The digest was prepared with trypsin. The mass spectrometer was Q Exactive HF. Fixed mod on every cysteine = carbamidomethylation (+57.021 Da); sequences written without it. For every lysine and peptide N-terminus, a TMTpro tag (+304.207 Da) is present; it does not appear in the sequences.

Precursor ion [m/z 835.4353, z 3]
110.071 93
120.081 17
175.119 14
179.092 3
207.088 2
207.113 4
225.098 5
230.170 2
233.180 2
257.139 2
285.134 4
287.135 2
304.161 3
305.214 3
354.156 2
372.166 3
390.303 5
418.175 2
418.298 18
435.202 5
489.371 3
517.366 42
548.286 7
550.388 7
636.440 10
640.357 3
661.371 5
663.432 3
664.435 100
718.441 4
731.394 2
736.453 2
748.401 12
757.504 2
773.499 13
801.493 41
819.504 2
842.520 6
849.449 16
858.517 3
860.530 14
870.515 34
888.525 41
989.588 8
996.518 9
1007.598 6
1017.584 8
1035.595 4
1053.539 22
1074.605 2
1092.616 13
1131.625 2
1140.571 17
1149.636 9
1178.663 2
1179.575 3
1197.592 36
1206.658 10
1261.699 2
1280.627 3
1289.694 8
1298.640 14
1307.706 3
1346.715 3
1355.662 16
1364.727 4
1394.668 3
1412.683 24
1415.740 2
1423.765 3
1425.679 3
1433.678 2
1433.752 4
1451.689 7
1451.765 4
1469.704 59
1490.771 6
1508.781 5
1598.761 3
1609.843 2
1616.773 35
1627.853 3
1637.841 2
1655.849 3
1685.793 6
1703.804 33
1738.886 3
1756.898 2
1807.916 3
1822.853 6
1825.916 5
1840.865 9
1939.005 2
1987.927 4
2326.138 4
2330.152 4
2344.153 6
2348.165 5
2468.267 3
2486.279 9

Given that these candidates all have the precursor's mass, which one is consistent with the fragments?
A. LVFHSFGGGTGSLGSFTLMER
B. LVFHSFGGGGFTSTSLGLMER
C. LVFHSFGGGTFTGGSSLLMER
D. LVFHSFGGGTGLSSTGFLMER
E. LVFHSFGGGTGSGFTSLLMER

The answer is LVFHSFGGGTGSGFTSLLMER, option E. Ion types: b and y; matched: 28 for A, 22 for B, 27 for C, 26 for D and 34 for E.

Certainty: very high, 99%
Identified fragments:
- 110.071: imm. H
- 120.081: imm. F
- 175.119: y1
- 207.088: HS-18 internal
- 225.098: HS internal
- 257.139: FH-28 internal
- 285.134: FH internal
- 287.135: y2-17
- 304.161: y2
- 305.214: cleaved tag
- 354.156: FHS-18 internal
- 372.166: FHS internal
- 390.303: a1
- 418.175: y3-17
- 418.298: b1
- 435.202: y3
- 489.371: a2
- 517.366: b2
- 548.286: y4
- 636.440: a3
- 661.371: y5
- 664.435: b3
- 748.401: y6
- 773.499: a4
- 801.493: b4
- 849.449: y7
- 860.530: a5
- 870.515: b5-18
- 888.525: b5
- 996.518: y8
- 1007.598: a6
- 1017.584: b6-18
- 1035.595: b6
- 1053.539: y9
- 1074.605: b7-18
- 1092.616: b7
- 1131.625: b8-18
- 1140.571: y10
- 1149.636: b8
- 1178.663: a9
- 1179.575: y11-18
- 1197.592: y11
- 1206.658: b9
- 1280.627: y12-18
- 1289.694: b10-18
- 1298.640: y12
- 1307.706: b10
- 1346.715: b11-18
- 1355.662: y13
- 1364.727: b11
- 1394.668: y14-18
- 1412.683: y14
- 1423.765: a12
- 1433.752: b12-18
- 1451.689: y15-18
- 1451.765: b12
- 1469.704: y15
- 1490.771: b13-18
- 1508.781: b13
- 1598.761: y16-18
- 1616.773: y16
- 1627.853: a14
- 1637.841: b14-18
- 1655.849: b14
- 1685.793: y17-18
- 1703.804: y17
- 1738.886: b15-18
- 1756.898: b15
- 1822.853: y18-18
- 1825.916: b16-18
- 1840.865: y18
- 1939.005: b17-18
- 1987.927: y19